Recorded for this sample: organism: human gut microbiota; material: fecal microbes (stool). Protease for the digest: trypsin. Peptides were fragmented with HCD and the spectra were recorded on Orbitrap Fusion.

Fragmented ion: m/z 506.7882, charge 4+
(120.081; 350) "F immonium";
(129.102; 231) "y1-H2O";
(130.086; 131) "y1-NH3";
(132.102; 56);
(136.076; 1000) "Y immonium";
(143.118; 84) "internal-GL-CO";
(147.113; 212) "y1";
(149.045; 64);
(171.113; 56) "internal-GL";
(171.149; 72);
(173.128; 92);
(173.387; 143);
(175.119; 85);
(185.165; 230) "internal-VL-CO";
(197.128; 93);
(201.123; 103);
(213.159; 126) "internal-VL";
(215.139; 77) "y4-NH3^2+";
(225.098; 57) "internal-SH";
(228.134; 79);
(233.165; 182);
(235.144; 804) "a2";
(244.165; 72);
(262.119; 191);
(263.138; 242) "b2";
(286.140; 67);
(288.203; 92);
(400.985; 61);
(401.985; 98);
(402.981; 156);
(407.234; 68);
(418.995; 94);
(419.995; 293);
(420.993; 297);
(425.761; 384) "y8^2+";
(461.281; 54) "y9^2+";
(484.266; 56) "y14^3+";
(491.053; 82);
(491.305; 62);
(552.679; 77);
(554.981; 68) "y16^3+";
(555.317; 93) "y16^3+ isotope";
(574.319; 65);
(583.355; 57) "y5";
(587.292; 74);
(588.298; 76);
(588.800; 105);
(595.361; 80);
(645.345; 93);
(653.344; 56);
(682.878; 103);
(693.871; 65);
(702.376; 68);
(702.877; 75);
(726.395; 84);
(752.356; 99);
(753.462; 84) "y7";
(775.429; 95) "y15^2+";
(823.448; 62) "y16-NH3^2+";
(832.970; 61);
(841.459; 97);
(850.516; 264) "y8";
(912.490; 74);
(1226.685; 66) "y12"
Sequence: YVVLVSHGTFAPGLHSVLK (prob. 0.99)
Calculated mass: 2023.1255 Da; Mass error: -0.9 ppm; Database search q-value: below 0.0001; Residues whose order the peaks leave open: Y1-V2, S6-H7, G8-F10, G13-L14, H15-L18